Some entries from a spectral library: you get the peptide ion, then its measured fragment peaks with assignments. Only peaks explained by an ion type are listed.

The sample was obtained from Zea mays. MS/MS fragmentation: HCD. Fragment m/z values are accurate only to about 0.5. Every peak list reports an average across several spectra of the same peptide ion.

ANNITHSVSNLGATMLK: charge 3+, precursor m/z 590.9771
147.2   14 "y1"
169.2   20 "b2-NH3"
186.2   26 "b2"
260.2   19 "y2"
300.2   10 "b3"
391.3   12 "y3"
474.4   8 "y4-H2O"
492.4   17 "y4"
563.4   17 "y5"
620.5   100 "y6"
621.5   29 "y6 13C"
629.6   12 "y12++"
634.4   7 "b6-NH3"
680.2   11 "y13++"
720.4   7 "b7-H2O"
721.5   9 "b7-NH3"
733.5   19 "y7"
734.5   6 "y7 13C"
738.5   9 "b7"
793.7   14 "y15++"
819.5   8 "b8-H2O"
837.5   7 "b8"
847.6   12 "y8"
906.6   8 "b9-H2O"
917.6   8 "y9-NH3"
924.5   7 "b9"
934.6   22 "y9"
935.6   10 "y9 13C"
1020.6   7 "b10-H2O"
1033.7   8 "y10"
1038.6   16 "b10"
1039.5   8 "b10 13C"
1120.7   16 "y11"
1121.6   9 "y11 13C"
Match confidence: 99%

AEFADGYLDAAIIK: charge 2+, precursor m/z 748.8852
136.1   26 "Imm-Y"
147.1   29 "y1"
173.1   60 "a2"
201.1   100 "b2"
260.2   30 "y2"
330.2   9 "b3-H2O"
348.2   43 "b3"
373.3   22 "y3"
444.4   18 "y4"
515.4   30 "y5"
534.3   11 "b5"
591.4   14 "b6"
630.5   29 "y6"
631.5   12 "y6 13C"
743.6   43 "y7"
744.6   23 "y7 13C"
906.6   18 "y8"
963.6   41 "y9"
1078.6   57 "y10"
1079.7   44 "y10 13C"
1149.7   34 "y11"
1150.7   27 "y11 13C"
1296.8   12 "y12"
1297.7   12 "y12 13C"
Match confidence: 99%

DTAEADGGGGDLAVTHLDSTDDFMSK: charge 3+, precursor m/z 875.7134
129.2   89 "y1-H2O"
147.1   26 "y1"
199.1   94 "b2-H2O"
217.2   29 "b2 or y2-NH3"
234.2   33 "y2"
270.1   100 "b3-H2O"
288.2   24 "b3"
302.2   60 "b6++"
359.3   21 "b8++"
365.3   20 "y3"
417.3   25 "b4"
512.3   40 "y4"
615.4   73 "b14++"
627.3   32 "y5"
748.6   19 "y13++"
784.2   26 "y14++"
840.7   31 "y15++"
930.5   31 "y8"
983.6   29 "y19++"
1012.2   72 "y20++"
1045.5   41 "y9"
1069.8   56 "y21++"
1096.1   23 "y22-H2O++"
1105.3   51 "y22++"
1158.6   31 "y10"
1160.7   18 "y23-H2O++"
1169.8   22 "y23++"
1295.6   31 "y11"
1495.8   21 "y13"
Match confidence: 99%